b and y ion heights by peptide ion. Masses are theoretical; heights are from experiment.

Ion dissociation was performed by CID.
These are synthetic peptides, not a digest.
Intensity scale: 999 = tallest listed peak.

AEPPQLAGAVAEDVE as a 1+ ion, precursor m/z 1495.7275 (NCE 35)
<peaks>
1295.648 = 999 = y13;
1348.674 = 250 = b14;
934.499 = 190 = b10;
1134.579 = 100 = b12;
1249.606 = 80 = b13;
1005.536 = 60 = b11;
835.431 = 50 = b9;
707.372 = 30 = b7;
764.394 = 10 = b8;
1198.595 = 10 = y12
</peaks>

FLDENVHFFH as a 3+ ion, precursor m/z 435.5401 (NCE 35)
<peaks>
522.730 = 999 = y8^2;
579.272 = 270 = y9^2;
261.160 = 140 = b2;
465.217 = 40 = y7^2;
376.187 = 20 = b3;
400.696 = 20 = y6^2;
587.273 = 20 = y4;
294.140 = 10 = y4^2;
450.214 = 10 = y3
</peaks>

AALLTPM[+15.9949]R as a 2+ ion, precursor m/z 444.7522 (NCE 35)
<peaks>
520.255 = 999 = y4;
373.715 = 674 = y6^2;
633.339 = 546 = y5;
419.207 = 534 = y3;
369.250 = 500 = b4;
256.166 = 395 = b3;
470.297 = 302 = b5;
746.423 = 139 = y6;
175.119 = 81 = y1;
143.081 = 46 = b2;
409.234 = 35 = y7^2;
714.385 = 35 = b7;
260.631 = 23 = y4^2
</peaks>

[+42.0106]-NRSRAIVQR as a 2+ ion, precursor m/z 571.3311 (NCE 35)
<peaks>
493.304 = 999 = y8^2;
556.295 = 220 = b4;
484.275 = 160 = b8^2;
985.601 = 60 = y8;
313.162 = 50 = b2;
415.254 = 50 = y7^2;
586.367 = 50 = y5;
515.330 = 40 = y4;
967.543 = 40 = b8;
175.119 = 30 = y1;
420.246 = 30 = b7^2;
742.468 = 30 = y6;
829.500 = 30 = y7;
314.170 = 20 = b5^2;
371.738 = 20 = y6^2;
400.194 = 20 = b3;
402.246 = 20 = y3;
627.332 = 10 = b5
</peaks>

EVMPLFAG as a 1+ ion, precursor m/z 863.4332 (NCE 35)
<peaks>
504.282 = 999 = y5;
788.401 = 899 = b7;
717.364 = 789 = b6;
635.322 = 250 = y6;
570.296 = 80 = b5;
294.145 = 40 = y3;
360.159 = 10 = b3
</peaks>

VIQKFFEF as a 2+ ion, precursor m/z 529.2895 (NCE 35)
<peaks>
845.419 = 999 = y6;
892.493 = 789 = b7;
446.750 = 450 = b7^2;
763.450 = 360 = b6;
166.086 = 350 = y1;
213.160 = 270 = b2;
717.361 = 230 = y5;
423.213 = 180 = y6^2;
341.218 = 160 = b3;
479.755 = 150 = y7^2;
295.129 = 110 = y2;
359.184 = 100 = y5^2;
442.197 = 100 = y3;
469.313 = 100 = b4;
382.229 = 70 = b6^2;
589.266 = 40 = y4;
616.382 = 40 = b5;
235.160 = 30 = b4^2;
958.503 = 10 = y7
</peaks>

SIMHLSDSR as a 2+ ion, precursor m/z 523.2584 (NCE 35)
<peaks>
262.151 = 999 = y2;
784.366 = 949 = b7;
423.200 = 360 = y7^2;
577.294 = 330 = y5;
714.353 = 250 = y6;
357.680 = 240 = y6^2;
464.210 = 240 = y4;
582.307 = 190 = b5;
845.393 = 180 = y7;
469.223 = 130 = b4;
201.123 = 40 = b2;
377.178 = 30 = y3;
479.742 = 30 = y8^2;
669.339 = 30 = b6;
175.119 = 20 = y1;
871.398 = 10 = b8
</peaks>

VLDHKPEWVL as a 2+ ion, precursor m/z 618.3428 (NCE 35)
<peaks>
552.795 = 999 = b9^2;
503.261 = 210 = b8^2;
512.267 = 180 = y8^2;
454.753 = 80 = y7^2;
1005.515 = 80 = b8;
568.809 = 70 = y9^2;
593.341 = 70 = b5;
819.436 = 70 = b7;
771.440 = 50 = y6;
908.499 = 50 = y7;
1023.526 = 50 = y8;
465.246 = 40 = b4;
643.345 = 40 = y5;
213.160 = 30 = b2;
231.170 = 30 = y2;
328.187 = 20 = b3;
417.250 = 20 = y3;
1104.584 = 10 = b9
</peaks>

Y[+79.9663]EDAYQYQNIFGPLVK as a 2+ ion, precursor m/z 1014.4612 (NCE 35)
<peaks>
1178.657 = 999 = y10;
1306.715 = 949 = y11;
660.408 = 879 = y6;
513.340 = 589 = y5;
1368.514 = 579 = b10;
887.535 = 490 = y8;
1469.779 = 480 = y12;
1515.583 = 430 = b11;
850.266 = 360 = b6;
722.207 = 320 = b5;
1141.387 = 220 = b8;
773.492 = 210 = y7;
456.318 = 190 = y4;
1572.604 = 190 = b12;
559.144 = 150 = b4;
1881.809 = 130 = b15;
1255.430 = 120 = b9;
373.080 = 100 = b2;
1540.816 = 90 = y13;
488.106 = 70 = b3;
735.393 = 70 = y12^2;
828.425 = 60 = y14^2;
1782.741 = 60 = b14;
770.912 = 40 = y13^2;
653.861 = 30 = y11^2;
1655.843 = 30 = y14;
892.946 = 20 = y15^2
</peaks>